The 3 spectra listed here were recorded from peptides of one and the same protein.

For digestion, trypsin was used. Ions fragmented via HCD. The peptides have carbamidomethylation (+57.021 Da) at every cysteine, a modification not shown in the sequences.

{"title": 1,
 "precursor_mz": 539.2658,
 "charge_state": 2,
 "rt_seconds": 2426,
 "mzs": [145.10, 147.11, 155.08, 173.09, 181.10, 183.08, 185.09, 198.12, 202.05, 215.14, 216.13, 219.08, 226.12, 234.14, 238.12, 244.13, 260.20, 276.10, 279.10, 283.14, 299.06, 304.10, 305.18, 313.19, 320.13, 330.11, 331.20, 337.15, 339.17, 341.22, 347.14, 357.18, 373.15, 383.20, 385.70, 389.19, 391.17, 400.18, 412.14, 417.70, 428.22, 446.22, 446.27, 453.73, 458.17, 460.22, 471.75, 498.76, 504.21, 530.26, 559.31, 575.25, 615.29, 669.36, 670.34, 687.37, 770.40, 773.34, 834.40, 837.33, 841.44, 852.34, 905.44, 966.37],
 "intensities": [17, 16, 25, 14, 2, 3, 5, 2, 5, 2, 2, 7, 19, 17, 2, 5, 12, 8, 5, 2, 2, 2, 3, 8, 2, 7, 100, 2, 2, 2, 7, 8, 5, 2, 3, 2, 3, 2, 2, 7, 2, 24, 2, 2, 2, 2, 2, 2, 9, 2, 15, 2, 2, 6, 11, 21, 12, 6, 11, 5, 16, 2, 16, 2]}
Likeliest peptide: ATAM[Oxidation]QIDPSK - very high
Ion assignments: 145.10 a2, 147.11 y1, 155.08 b2-H2O, 173.09 b2, 185.09 internal PS, 216.13 a3, 219.08 internal AM[Oxidation], 226.12 b3-H2O, 234.14 y2, 244.13 b3, 276.10 internal M[Oxidation]Q, 313.19 y3-H2O, 320.13 internal TAM[Oxidation], 331.20 y3, 347.14 internal AM[Oxidation]Q, 357.18 internal QID, 373.15 b4-H2O, 385.70 y7-CH4SO^2, 389.19 internal M[Oxidation]QI, 391.17 b4, 417.70 y7^2, 428.22 y4-H2O, 446.22 y4, 460.22 internal AM[Oxidation]QI, 504.21 internal M[Oxidation]QID, 530.26 precursor-H2O^2, 559.31 y5, 669.36 y6-H2O, 670.34 y6-NH3, 687.37 y6, 770.40 y7-CH4SO, 834.40 y7, 841.44 y8-CH4SO, 905.44 y8

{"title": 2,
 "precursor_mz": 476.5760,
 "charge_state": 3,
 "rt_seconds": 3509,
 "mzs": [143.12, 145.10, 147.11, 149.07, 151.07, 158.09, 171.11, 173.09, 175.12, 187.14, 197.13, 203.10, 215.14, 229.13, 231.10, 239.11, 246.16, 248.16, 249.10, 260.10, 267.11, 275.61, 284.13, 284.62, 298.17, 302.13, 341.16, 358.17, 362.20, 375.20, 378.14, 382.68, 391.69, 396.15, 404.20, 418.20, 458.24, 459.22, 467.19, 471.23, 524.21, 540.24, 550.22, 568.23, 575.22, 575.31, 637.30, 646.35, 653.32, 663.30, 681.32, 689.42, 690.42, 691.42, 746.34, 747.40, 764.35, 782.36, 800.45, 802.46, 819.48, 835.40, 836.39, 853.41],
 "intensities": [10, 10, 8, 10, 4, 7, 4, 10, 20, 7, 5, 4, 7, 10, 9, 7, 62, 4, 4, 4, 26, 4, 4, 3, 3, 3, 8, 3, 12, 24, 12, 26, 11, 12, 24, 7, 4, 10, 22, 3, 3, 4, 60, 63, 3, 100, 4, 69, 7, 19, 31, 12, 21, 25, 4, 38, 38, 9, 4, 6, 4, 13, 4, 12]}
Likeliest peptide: HEEATLTAVTEAR - very high
Ion assignments: 143.12 internal AV-CO, 145.10 internal AT-CO, 158.09 y1-NH3, 171.11 internal AV, 173.09 internal AT, 175.12 y1, 187.14 internal TL-CO, 197.13 internal TL-H2O, 203.10 internal TE-CO, 215.14 internal TL, 229.13 y2-NH3, 231.10 internal TE, 239.11 a2, 246.16 y2, 249.10 b2-H2O, 267.11 b2, 275.61 b5-H2O^2, 284.62 b5^2, 302.13 internal EAT, 341.16 b6^2, 358.17 y3-NH3, 375.20 y3, 378.14 b3-H2O, 382.68 b7-H2O^2, 391.69 b7^2, 396.15 b3, 418.20 b8-H2O^2, 459.22 y4-NH3, 467.19 b4, 540.24 a5, 550.22 b5-H2O, 568.23 b5, 575.31 y5, 646.35 y6, 653.32 a6, 663.30 b6-H2O, 681.32 b6, 747.40 y7, 764.35 b7-H2O, 782.36 b7, 835.40 b8-H2O, 853.41 b8

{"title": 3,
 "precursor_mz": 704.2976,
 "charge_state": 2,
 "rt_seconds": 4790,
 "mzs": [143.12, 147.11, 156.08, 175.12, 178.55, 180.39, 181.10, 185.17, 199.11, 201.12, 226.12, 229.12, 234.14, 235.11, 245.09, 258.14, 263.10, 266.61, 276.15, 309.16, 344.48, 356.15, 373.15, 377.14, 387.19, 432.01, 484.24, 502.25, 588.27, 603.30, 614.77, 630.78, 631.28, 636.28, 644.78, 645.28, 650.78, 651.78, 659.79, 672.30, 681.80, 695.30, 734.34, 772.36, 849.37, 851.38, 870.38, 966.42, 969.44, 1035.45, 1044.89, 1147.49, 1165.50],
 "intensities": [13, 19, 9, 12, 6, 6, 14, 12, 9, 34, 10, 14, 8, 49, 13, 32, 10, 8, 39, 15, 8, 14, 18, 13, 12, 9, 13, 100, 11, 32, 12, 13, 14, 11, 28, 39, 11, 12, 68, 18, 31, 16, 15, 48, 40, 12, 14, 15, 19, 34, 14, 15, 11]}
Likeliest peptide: M[Oxidation]PQWDMTPEEK - very high
Ion assignments: 147.11 y1, 181.10 b2-CH4SO, 245.09 b2, 258.14 y2-H2O, 276.15 y2, 309.16 b3-CH4SO, 356.15 internal PEE, 373.15 b3, 387.19 y3-H2O, 484.24 y4-H2O, 502.25 y4, 603.30 y5, 630.78 y10^2, 631.28 y10^2 iso1, 672.30 precursor-CH4SO^2, 734.34 y6, 849.37 y7, 1035.45 y8

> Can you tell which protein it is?
LemA family protein (B9G79_12725, A0A1Z3NA67, Bdellovibrio bacteriovorus).

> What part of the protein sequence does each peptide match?
HEEATLTAVTEAR (62-74), ATAMQIDPSK (77-86), MPQWDMTPEEK (175-185).

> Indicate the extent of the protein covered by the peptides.
Sequence coverage: 34/196 residues, 17%.